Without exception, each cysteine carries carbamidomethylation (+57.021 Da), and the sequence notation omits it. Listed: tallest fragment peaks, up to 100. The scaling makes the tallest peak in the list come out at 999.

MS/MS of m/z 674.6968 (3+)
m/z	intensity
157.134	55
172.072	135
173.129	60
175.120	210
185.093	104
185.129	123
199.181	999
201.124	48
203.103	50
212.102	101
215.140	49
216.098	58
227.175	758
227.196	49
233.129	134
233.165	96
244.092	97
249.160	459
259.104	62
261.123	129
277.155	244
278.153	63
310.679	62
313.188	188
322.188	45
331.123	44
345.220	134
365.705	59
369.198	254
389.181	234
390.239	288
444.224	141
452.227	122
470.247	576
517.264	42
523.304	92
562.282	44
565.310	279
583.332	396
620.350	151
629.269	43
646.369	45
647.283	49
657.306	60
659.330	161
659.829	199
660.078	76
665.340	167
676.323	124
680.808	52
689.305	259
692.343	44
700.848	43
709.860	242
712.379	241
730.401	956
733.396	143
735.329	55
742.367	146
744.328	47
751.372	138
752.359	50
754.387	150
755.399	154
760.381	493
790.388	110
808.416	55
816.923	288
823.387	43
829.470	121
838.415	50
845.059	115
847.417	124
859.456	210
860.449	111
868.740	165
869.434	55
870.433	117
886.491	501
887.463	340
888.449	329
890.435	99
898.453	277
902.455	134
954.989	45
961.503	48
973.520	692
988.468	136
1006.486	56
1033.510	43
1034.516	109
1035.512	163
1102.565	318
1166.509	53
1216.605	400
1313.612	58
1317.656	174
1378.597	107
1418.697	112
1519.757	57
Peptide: LLYLTTTNESGVFITGHR
Confidence in the match: 99%
Mods: none
Chemical formula: C91H144N24O28
Intensity explained: 58%
Bond coverage: 16 of 17
Protein: RPA-related protein RADX (RADX, Q6NSI4)
Taxon: Homo sapiens
Measured neutral mass: 2021.069 Da
Order not fixed by the main ion series: G16-H17
Annotated peaks: a2 (199.181), y6 (730.401), b2 (227.175), y9 (973.520), y4 (470.247), y8 (886.491), y14++ (760.381), LY-CO internal (249.160), y11 (1216.605), y5 (583.332), y10 (1102.565), y15++ (816.923), b3 (390.239), y16++ (898.453), y3 (369.198), LY internal (277.155), y13++ (709.860), y1 (175.120), y12++ isotope (659.829), y12 (1317.656), y12++ (659.330), y14-H2O++ (751.372), y7 (829.470), y13 (1418.697), TT-H2O internal (185.093), NE internal (244.092), y6++ (365.705), TN internal (216.098), y14 (1519.757), y15-NH3++ (808.416), TT internal (203.103), LT internal (215.140), y17++ (954.989), NES internal (331.123), y13-H2O++ (700.848)

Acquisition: Sample origin: Homo sapiens. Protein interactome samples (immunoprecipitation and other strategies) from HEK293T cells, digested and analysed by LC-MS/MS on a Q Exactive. The sample: strain: HEK293T; material: cells. Protein digestion was performed with trypsin. Note that fragmentation was by HCD.